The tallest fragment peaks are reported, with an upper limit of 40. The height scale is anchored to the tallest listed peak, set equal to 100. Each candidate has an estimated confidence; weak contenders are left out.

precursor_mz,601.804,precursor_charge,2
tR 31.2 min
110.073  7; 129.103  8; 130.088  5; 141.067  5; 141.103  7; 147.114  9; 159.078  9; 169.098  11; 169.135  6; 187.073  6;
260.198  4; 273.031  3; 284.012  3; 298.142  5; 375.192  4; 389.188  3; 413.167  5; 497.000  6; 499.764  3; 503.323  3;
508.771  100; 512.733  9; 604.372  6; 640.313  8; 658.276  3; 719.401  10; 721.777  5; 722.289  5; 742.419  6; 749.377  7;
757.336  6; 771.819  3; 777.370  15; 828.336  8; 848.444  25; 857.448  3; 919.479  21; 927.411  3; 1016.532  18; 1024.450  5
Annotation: 508.771: y10++, 848.444: y8, 919.479: y9, 1016.532: y10, 169.098: PA internal, 719.401: y7, 147.114: y1, 159.078: a2, 129.103: y1-H2O, 141.103: PA-CO internal, 604.372: y6, 187.073: b2, 130.088: y1-NH3, 298.142: EPA internal, 413.167: PAED internal, 260.198: y2, 499.764: y10-H2O++, 503.323: y5
Possible identities:
1. GEPAEDTSGVIK - very strong, 99%
Modified residues: none
Elemental formula: C50H83N13O21
Intensity explained: 68%
Protein: tRNA-dihydrouridine(20) synthase [NAD(P)+]-like (DUS2, Q9NX74)
Taxon: Homo sapiens
Neutral mass: 1201.593 Da

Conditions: Species of origin: Homo sapiens. MS2 fragmentation method: HCD.